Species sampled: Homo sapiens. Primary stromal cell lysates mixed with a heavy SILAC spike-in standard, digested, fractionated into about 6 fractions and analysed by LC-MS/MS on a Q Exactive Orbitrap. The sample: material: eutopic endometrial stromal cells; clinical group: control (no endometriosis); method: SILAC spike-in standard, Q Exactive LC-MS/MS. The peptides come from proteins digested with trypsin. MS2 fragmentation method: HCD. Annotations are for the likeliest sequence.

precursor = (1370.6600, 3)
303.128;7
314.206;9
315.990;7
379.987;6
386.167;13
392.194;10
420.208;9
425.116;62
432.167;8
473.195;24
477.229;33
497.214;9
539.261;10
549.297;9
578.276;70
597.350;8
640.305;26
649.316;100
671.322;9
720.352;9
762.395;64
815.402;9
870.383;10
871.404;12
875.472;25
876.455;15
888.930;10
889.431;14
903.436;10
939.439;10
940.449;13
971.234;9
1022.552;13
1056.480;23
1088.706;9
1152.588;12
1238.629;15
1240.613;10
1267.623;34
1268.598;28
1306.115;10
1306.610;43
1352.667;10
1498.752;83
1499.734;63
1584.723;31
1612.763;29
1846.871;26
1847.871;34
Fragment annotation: y4 (420.208); y5 (477.229); y6 (578.276); y7 (649.316); y8 (762.395); y9 (875.472); y10 (1022.552); y12 (1238.629); y14 (1498.752); y15 (1612.763); y17 (1846.871); b3 (303.128); b9 (940.449); b11 (1152.588); b12 (1267.623); b17(2+) (888.930); b24(2+) (1306.115); b4-H2O (386.167); b5-H2O (473.195); b16-H2O(2+) (815.402); b17(2+) 13C (889.431); b24(2+) 13C (1306.610); y17 13C (1847.871)
Rank 1: SNTTSKPSHLVDAHTAEVNC[+57.0215]LSFNPYSEFILATGSADK picked at isotope +1 - 65%; else SNTTSKPSHLVDAHTAEVN[+0.9840]C[+57.0215]LSFNPYSEFILATGSADK - 15%; else SNTTSKPSHLVDAHTAEVNC[+57.0215]LSFN[+0.9840]PYSEFILATGSADK - 10%
Observed mass: 4108.958 Da (M+1 peak)